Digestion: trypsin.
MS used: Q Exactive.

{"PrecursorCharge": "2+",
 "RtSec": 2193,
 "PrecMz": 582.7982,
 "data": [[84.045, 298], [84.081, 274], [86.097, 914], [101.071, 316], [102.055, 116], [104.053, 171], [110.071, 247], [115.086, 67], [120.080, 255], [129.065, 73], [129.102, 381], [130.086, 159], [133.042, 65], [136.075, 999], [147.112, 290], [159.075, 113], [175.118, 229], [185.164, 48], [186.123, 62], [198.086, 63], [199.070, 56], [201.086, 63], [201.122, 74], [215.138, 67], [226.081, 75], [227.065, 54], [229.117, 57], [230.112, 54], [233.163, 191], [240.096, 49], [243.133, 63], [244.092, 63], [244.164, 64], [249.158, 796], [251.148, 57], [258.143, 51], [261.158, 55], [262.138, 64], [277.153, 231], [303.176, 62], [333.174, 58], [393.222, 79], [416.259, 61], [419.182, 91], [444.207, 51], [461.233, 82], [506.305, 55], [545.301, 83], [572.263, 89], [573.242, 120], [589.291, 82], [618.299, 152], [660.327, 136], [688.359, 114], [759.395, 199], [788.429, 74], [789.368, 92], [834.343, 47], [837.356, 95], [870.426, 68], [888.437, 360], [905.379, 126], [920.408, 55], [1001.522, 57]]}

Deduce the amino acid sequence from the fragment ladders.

Given a precursor m/z of 582.7982 and a charge of 2+, the neutral mass equals 1163.582 Da.

y ions in order from the C-terminus, measured from water plus a proton (19.018):
y1 147.112: +128.094 = K
y2 262.138: +115.026 = D
y3 333.174: +71.036 = A
y4 461.233: +128.059 = Q
y5 589.291: +128.058 = Q
y6 688.359: +99.068 = V
y7 759.395: +71.036 = A
y8 888.437: +129.042 = E
y9 1001.522: +113.085 = L/I
What is left from the last y ion to MH+: 163.07 = Y

The peptide comes out as YLEAVQQADK, calculated mass 1163.582 Da. Caveat: nothing in these steps tells L from I.

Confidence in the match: very high
Ion assignments: immonium Y at 136.08; immonium L/I at 86.10; a2+ at 249.16; y1-H2O+ at 129.10; y8+ at 888.44; immonium Q at 101.07; immonium E-H2O at 84.05; y1+ at 147.11; immonium K-NH3 at 84.08; b2+ at 277.15; y7+ at 759.40; y1-NH3+ at 130.09; immonium E at 102.06; y6+ at 688.36; y5-NH3+ at 572.26; y5+ at 589.29; y4+ at 461.23; y8-H2O+ at 870.43; internal LE-CO at 215.14; y2+ at 262.14; internal LE at 243.13; internal EA at 201.09; y3+ at 333.17; y9+ at 1001.52; y4-NH3+ at 444.21
Looks chimeric with: QDMEDEIQR, charge 2, m/z 582.25; its peaks: y1+ at 175.12; b2+ at 244.09; y2+ at 303.18; y3+ at 416.26; y4+ at 545.30; y5+ at 660.33; y6+ at 789.37; y7+ at 920.41